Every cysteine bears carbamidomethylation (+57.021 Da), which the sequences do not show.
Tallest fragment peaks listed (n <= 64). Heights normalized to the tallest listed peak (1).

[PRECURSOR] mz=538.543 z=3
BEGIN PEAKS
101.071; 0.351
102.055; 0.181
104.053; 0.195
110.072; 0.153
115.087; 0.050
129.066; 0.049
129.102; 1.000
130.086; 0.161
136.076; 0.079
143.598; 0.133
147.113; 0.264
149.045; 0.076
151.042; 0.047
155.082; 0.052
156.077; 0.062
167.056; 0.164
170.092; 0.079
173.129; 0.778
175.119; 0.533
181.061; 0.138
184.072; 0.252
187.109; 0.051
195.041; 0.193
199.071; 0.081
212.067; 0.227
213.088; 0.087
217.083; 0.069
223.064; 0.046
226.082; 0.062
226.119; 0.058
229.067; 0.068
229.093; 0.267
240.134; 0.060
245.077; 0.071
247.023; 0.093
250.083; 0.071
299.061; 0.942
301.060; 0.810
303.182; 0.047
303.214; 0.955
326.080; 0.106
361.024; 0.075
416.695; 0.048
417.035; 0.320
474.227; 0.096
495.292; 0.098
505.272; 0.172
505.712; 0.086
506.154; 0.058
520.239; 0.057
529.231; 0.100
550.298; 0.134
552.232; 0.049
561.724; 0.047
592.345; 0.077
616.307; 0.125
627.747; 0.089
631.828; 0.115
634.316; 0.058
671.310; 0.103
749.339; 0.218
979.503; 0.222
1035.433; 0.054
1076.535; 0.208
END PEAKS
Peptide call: NNMDENM[Oxidation]DESDKR
Estimated confidence: 99%
Next best: none close
Mods: oxidation on M7
Cleavages seen: 8 of 12
From protein: Nucleosome-remodeling factor subunit BPTF (BPTF, Q12830)
Protein's organism: Homo sapiens
Order taken from the database: D4-E5, N6-M7, S10-D11
Peak assignments: y1 (175.119), y2 (303.214), y4 (505.272), y5 (634.316), y6 (749.339), y8 2+ (505.712), y10 2+ (627.747), b2 (229.093), y2-NH3 2+ (143.598), y5-H2O (616.307), y9-NH3 2+ (561.724), b2-NH3 (212.067), internal-DENM[Oxidation] (506.154), imm. E (102.055), imm. M (104.053)

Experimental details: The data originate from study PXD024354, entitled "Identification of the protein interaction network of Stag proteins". The sample was obtained from Homo sapiens. Sample details: strain: HCT116 RAD21-mAID-mClover OsTIR1; material: chromatin-bound protein immunoprecipitate. Digested with trypsin. MS/MS acquired on Q Exactive. The peak lists were processed by MaxQuant, which moves fragments of known charge to their 1+ m/z.